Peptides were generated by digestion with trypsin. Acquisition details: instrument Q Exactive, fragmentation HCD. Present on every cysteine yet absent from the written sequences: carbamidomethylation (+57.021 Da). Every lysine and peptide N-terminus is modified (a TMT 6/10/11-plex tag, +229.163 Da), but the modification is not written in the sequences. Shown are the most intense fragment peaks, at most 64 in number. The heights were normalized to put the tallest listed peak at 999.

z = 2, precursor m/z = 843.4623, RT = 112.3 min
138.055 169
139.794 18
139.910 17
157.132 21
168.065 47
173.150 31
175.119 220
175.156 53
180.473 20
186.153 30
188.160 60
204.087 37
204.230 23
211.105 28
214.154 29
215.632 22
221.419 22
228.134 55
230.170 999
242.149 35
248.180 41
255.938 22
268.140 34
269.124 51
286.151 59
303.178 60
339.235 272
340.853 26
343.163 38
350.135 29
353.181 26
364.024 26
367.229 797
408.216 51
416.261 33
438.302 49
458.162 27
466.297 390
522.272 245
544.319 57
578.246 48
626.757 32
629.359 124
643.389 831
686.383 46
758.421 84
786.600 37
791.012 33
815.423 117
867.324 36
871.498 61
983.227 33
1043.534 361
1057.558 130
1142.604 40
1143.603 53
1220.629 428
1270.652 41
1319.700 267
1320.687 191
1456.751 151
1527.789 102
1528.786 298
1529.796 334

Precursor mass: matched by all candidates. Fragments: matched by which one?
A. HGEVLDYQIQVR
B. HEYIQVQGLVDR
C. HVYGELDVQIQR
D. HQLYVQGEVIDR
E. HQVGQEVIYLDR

The peptide is HVYGELDVQIQR (C).

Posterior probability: 99%
Fragment ions: 230.170 [whole tag], 643.389 [y5], 367.229 [b1], 1220.629 [y10], 466.297 [b2], 1043.534 [b7], 339.235 [a1], 1319.700 [y11], 522.272 [b7^2+], 175.119 [y1], 1057.558 [y9], 629.359 [b3], 815.423 [b5], 758.421 [y6], 871.498 [y7], 303.178 [y2], 286.151 [y2-NH3], 544.319 [y4], 228.134 [internal VQ], 1143.603 [b8 isotope], 438.302 [a2], 686.383 [b4], 1270.652 [b9], 1142.604 [b8], 343.163 [internal DVQ], 242.149 [internal QI], 416.261 [y3], 350.135 [internal YGE], 214.154 [internal QI-CO]